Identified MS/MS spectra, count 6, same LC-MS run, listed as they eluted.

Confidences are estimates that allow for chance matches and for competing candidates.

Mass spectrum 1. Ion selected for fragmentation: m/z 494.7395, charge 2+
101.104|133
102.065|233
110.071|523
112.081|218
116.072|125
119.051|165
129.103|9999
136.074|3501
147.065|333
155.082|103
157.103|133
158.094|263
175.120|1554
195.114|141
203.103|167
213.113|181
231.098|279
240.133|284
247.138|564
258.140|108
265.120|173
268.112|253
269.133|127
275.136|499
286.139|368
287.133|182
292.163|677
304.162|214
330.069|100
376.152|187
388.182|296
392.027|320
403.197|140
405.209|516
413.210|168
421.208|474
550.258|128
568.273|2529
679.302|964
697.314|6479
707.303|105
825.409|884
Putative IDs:
1. YKEYTER, probability 99%
Ions assigned:
101.104|133 <?>
102.065|233 <?>
110.071|523 <?>
112.081|218 <?>
116.072|125 <?>
119.051|165 <?>
129.103|9999 <?>
136.074|3501 <immonium Y>
147.065|333 <?>
155.082|103 <?>
157.103|133 <?>
158.094|263 <y_1-NH3>
175.120|1554 <y_1>
195.114|141 <?>
203.103|167 <internal-TE-CO>
213.113|181 <?>
231.098|279 <internal-TE>
240.133|284 <?>
247.138|564 <?>
258.140|108 <?>
265.120|173 <internal-YT>
268.112|253 <?>
269.133|127 <?>
275.136|499 <b_2-NH3>
286.139|368 <?>
287.133|182 <y_2-NH3>
292.163|677 <b_2>
304.162|214 <y_2>
330.069|100 <?>
376.152|187 <?>
388.182|296 <y_3-NH3>
392.027|320 <?>
403.197|140 <b_3-H2O>
405.209|516 <y_3>
413.210|168 <y_6(2+)>
421.208|474 <b_3>
550.258|128 <y_4-H2O>
568.273|2529 <y_4>
679.302|964 <y_5-H2O>
697.314|6479 <y_5>
707.303|105 <?>
825.409|884 <y_6>

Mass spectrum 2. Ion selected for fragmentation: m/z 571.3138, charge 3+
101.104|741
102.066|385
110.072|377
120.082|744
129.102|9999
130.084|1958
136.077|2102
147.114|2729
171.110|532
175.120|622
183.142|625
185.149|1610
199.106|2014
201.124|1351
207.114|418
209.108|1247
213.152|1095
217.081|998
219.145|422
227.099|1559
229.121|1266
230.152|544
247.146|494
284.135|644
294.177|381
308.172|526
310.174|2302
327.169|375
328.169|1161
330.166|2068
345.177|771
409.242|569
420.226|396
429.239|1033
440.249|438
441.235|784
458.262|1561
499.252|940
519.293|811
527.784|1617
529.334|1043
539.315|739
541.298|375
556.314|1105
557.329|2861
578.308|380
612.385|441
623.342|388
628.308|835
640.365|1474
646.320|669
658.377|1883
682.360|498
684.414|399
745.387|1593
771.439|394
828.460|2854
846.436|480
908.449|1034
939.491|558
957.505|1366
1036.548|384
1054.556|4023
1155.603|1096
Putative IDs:
1. KTDLVTPEGSKFVYK, probability 99%
Ions assigned:
101.104|741 <?>
102.066|385 <?>
110.072|377 <?>
120.082|744 <immonium F>
129.102|9999 <y_1-H2O>
130.084|1958 <y_1-NH3>
136.077|2102 <immonium Y>
147.114|2729 <y_1>
171.110|532 <?>
175.120|622 <?>
183.142|625 <?>
185.149|1610 <?>
199.106|2014 <internal-TP>
201.124|1351 <internal-VT>
207.114|418 <?>
209.108|1247 <?>
213.152|1095 <?>
217.081|998 <internal-TD>
219.145|422 <?>
227.099|1559 <?>
229.121|1266 <?>
230.152|544 <b_2>
247.146|494 <internal-FV>
284.135|644 <?>
294.177|381 <?>
308.172|526 <?>
310.174|2302 <y_2>
327.169|375 <b_3-H2O>
328.169|1161 <?>
330.166|2068 <internal-TDL>
345.177|771 <b_3>
409.242|569 <y_3>
420.226|396 <internal-GSKF>
429.239|1033 <?>
440.249|438 <b_4-H2O>
441.235|784 <b_4-NH3>
458.262|1561 <b_4>
499.252|940 <internal-PEGSK>
519.293|811 <?>
527.784|1617 <y_9(2+)>
529.334|1043 <a_5>
539.315|739 <b_5-H2O>
541.298|375 <?>
556.314|1105 <y_4>
557.329|2861 <b_5>
578.308|380 <y_10(2+)>
612.385|441 <?>
623.342|388 <?>
628.308|835 <?>
640.365|1474 <b_6-H2O>
646.320|669 <internal-PEGSKF>
658.377|1883 <b_6>
682.360|498 <?>
684.414|399 <y_5>
745.387|1593 <?>
771.439|394 <y_6>
828.460|2854 <y_7>
846.436|480 <?>
908.449|1034 <?>
939.491|558 <y_8-H2O>
957.505|1366 <y_8>
1036.548|384 <y_9-H2O>
1054.556|4023 <y_9>
1155.603|1096 <y_10>

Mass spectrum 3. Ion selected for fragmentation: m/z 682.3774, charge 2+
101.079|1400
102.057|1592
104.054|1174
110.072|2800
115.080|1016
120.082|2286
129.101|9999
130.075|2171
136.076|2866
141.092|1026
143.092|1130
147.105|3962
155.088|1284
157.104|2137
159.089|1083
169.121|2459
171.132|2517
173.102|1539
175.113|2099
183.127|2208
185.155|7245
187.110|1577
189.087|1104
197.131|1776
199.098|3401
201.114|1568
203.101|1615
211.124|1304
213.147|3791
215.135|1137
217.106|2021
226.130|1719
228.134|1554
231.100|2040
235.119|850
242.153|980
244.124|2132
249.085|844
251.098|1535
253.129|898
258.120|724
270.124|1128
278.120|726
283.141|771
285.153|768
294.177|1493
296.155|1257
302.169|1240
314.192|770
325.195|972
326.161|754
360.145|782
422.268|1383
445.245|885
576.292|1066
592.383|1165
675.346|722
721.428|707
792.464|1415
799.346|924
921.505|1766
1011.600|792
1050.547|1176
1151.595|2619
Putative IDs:
1. VLTEEAEGLKFK, probability 90%
Ions assigned:
101.079|1400 <?>
102.057|1592 <?>
104.054|1174 <?>
110.072|2800 <?>
115.080|1016 <?>
120.082|2286 <immonium F>
129.101|9999 <y_1-H2O>
130.075|2171 <?>
136.076|2866 <?>
141.092|1026 <?>
143.092|1130 <?>
147.105|3962 <?>
155.088|1284 <?>
157.104|2137 <?>
159.089|1083 <?>
169.121|2459 <?>
171.132|2517 <?>
173.102|1539 <?>
175.113|2099 <?>
183.127|2208 <?>
185.155|7245 <?>
187.110|1577 <?>
189.087|1104 <?>
197.131|1776 <?>
199.098|3401 <?>
201.114|1568 <?>
203.101|1615 <?>
211.124|1304 <?>
213.147|3791 <?>
215.135|1137 <?>
217.106|2021 <?>
226.130|1719 <?>
228.134|1554 <?>
231.100|2040 <?>
235.119|850 <?>
242.153|980 <?>
244.124|2132 <?>
249.085|844 <?>
251.098|1535 <?>
253.129|898 <?>
258.120|724 <?>
270.124|1128 <?>
278.120|726 <?>
283.141|771 <?>
285.153|768 <?>
294.177|1493 <y_2>
296.155|1257 <?>
302.169|1240 <?>
314.192|770 <?>
325.195|972 <?>
326.161|754 <?>
360.145|782 <?>
422.268|1383 <?>
445.245|885 <?>
576.292|1066 <y_10(2+)>
592.383|1165 <y_5>
675.346|722 <?>
721.428|707 <y_6>
792.464|1415 <y_7>
799.346|924 <?>
921.505|1766 <y_8>
1011.600|792 <?>
1050.547|1176 <y_9>
1151.595|2619 <y_10>

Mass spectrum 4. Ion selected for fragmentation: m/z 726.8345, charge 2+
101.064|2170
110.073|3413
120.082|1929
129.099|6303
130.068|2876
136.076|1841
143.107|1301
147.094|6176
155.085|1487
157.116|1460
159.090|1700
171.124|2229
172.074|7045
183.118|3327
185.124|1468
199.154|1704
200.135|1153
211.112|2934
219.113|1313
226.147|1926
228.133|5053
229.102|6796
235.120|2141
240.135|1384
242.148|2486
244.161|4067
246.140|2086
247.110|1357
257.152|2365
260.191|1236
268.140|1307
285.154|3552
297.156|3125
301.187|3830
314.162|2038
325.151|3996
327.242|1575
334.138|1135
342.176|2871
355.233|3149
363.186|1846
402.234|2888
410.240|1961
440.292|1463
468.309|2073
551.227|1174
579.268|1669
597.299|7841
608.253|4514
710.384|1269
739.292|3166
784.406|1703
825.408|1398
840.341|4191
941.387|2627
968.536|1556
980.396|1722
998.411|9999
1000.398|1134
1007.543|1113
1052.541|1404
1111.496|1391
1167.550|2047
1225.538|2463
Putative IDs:
1. LNGGLGTTMGC(+45.99)TGPK, probability 99%
Ions assigned:
101.064|2170 <?>
110.073|3413 <?>
120.082|1929 <?>
129.099|6303 <?>
130.068|2876 <?>
136.076|1841 <?>
143.107|1301 <?>
147.094|6176 <?>
155.085|1487 <?>
157.116|1460 <?>
159.090|1700 <?>
171.124|2229 <?>
172.074|7045 <?>
183.118|3327 <?>
185.124|1468 <?>
199.154|1704 <?>
200.135|1153 <a_2>
211.112|2934 <?>
219.113|1313 <?>
226.147|1926 <?>
228.133|5053 <b_2>
229.102|6796 <?>
235.120|2141 <?>
240.135|1384 <?>
242.148|2486 <?>
244.161|4067 <?>
246.140|2086 <?>
247.110|1357 <?>
257.152|2365 <?>
260.191|1236 <?>
268.140|1307 <?>
285.154|3552 <b_3>
297.156|3125 <?>
301.187|3830 <y_3>
314.162|2038 <?>
325.151|3996 <b_4-NH3>
327.242|1575 <?>
334.138|1135 <?>
342.176|2871 <b_4>
355.233|3149 <?>
363.186|1846 <?>
402.234|2888 <y_4>
410.240|1961 <?>
440.292|1463 <?>
468.309|2073 <?>
551.227|1174 <y_5>
579.268|1669 <?>
597.299|7841 <?>
608.253|4514 <y_6>
710.384|1269 <?>
739.292|3166 <y_7>
784.406|1703 <?>
825.408|1398 <?>
840.341|4191 <y_8>
941.387|2627 <y_9>
968.536|1556 <?>
980.396|1722 <y_10-H2O>
998.411|9999 <y_10>
1000.398|1134 <?>
1007.543|1113 <?>
1052.541|1404 <?>
1111.496|1391 <y_11>
1167.550|2047 <?>
1225.538|2463 <y_13>

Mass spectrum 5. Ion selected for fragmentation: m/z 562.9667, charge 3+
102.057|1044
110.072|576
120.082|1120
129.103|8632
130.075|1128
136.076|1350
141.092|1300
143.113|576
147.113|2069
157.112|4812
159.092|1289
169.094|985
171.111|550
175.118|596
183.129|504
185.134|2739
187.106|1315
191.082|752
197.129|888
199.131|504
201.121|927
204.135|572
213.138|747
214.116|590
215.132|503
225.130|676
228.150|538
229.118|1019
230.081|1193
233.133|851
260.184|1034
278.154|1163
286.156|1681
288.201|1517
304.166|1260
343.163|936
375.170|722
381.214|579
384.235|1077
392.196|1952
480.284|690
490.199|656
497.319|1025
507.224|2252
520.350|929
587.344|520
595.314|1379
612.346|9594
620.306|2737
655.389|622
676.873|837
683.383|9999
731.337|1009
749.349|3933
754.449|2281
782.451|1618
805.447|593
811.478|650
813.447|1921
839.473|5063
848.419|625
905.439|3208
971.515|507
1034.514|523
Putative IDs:
1. RLNLDAVGVELDNMK, probability 99%
Ions assigned:
102.057|1044 <?>
110.072|576 <?>
120.082|1120 <?>
129.103|8632 <y_1-H2O>
130.075|1128 <?>
136.076|1350 <?>
141.092|1300 <?>
143.113|576 <?>
147.113|2069 <y_1>
157.112|4812 <?>
159.092|1289 <?>
169.094|985 <?>
171.111|550 <internal-AV>
175.118|596 <?>
183.129|504 <?>
185.134|2739 <?>
187.106|1315 <?>
191.082|752 <?>
197.129|888 <?>
199.131|504 <?>
201.121|927 <internal-LD-CO>
204.135|572 <?>
213.138|747 <?>
214.116|590 <?>
215.132|503 <?>
225.130|676 <?>
228.150|538 <?>
229.118|1019 <internal-LD>
230.081|1193 <?>
233.133|851 <?>
260.184|1034 <?>
278.154|1163 <y_2>
286.156|1681 <?>
288.201|1517 <?>
304.166|1260 <?>
343.163|936 <internal-NLD>
375.170|722 <y_3-NH3>
381.214|579 <?>
384.235|1077 <b_3>
392.196|1952 <y_3>
480.284|690 <?>
490.199|656 <y_4-NH3>
497.319|1025 <b_4>
507.224|2252 <y_4>
520.350|929 <?>
587.344|520 <?>
595.314|1379 <b_5-NH3>
612.346|9594 <b_5>
620.306|2737 <y_5>
655.389|622 <a_6>
676.873|837 <?>
683.383|9999 <b_6>
731.337|1009 <y_6-H2O>
749.349|3933 <y_6>
754.449|2281 <?>
782.451|1618 <b_7>
805.447|593 <?>
811.478|650 <a_8>
813.447|1921 <?>
839.473|5063 <b_8>
848.419|625 <y_7>
905.439|3208 <y_8>
971.515|507 <?>
1034.514|523 <?>

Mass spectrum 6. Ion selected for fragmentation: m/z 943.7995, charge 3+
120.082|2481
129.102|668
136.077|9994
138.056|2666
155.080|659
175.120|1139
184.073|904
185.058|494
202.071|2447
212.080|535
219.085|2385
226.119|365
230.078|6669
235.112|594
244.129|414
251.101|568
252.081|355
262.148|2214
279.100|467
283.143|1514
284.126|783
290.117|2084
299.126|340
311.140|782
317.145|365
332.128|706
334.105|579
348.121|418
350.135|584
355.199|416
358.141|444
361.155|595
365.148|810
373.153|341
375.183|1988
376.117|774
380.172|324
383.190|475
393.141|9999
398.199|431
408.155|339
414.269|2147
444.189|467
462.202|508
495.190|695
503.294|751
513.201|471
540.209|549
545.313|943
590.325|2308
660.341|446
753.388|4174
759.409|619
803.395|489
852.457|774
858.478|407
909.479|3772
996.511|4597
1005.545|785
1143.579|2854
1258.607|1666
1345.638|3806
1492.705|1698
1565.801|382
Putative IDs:
1. AM(+15.99)AATPADVKEYPNSYVFVVDMPGLK, probability 90%
Ions assigned:
120.082|2481 <immonium F>
129.102|668 <y_1-H2O>
136.077|9994 <immonium Y>
138.056|2666 <?>
155.080|659 <b_2-CH4SO>
175.120|1139 <?>
184.073|904 <?>
185.058|494 <?>
202.071|2447 <?>
212.080|535 <?>
219.085|2385 <?>
226.119|365 <b_3-CH4SO>
230.078|6669 <?>
235.112|594 <?>
244.129|414 <internal-AAT>
251.101|568 <?>
252.081|355 <?>
262.148|2214 <?>
279.100|467 <?>
283.143|1514 <?>
284.126|783 <internal-PAD>
290.117|2084 <b_3>
299.126|340 <?>
311.140|782 <?>
317.145|365 <?>
332.128|706 <?>
334.105|579 <?>
348.121|418 <?>
350.135|584 <?>
355.199|416 <?>
358.141|444 <?>
361.155|595 <b_4>
365.148|810 <internal-NSY>
373.153|341 <?>
375.183|1988 <?>
376.117|774 <?>
380.172|324 <?>
383.190|475 <?>
393.141|9999 <?>
398.199|431 <?>
408.155|339 <?>
414.269|2147 <y_4>
444.189|467 <b_5-H2O>
462.202|508 <b_5>
495.190|695 <?>
503.294|751 <?>
513.201|471 <?>
540.209|549 <?>
545.313|943 <y_5>
590.325|2308 <?>
660.341|446 <y_6>
753.388|4174 <?>
759.409|619 <y_7>
803.395|489 <?>
852.457|774 <?>
858.478|407 <y_8>
909.479|3772 <?>
996.511|4597 <?>
1005.545|785 <y_9>
1143.579|2854 <?>
1258.607|1666 <?>
1345.638|3806 <?>
1492.705|1698 <?>
1565.801|382 <y_14>

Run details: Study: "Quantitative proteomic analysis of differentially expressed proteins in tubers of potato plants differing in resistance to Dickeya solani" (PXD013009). This sample is of Solanum tuberosum origin. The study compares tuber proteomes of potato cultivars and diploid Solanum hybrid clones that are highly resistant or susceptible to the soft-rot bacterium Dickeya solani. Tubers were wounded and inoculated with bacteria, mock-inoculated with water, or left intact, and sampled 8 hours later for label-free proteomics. Experimental condition: material: tuber tissue. Proteolytic enzyme: trypsin. Run on Q Exactive.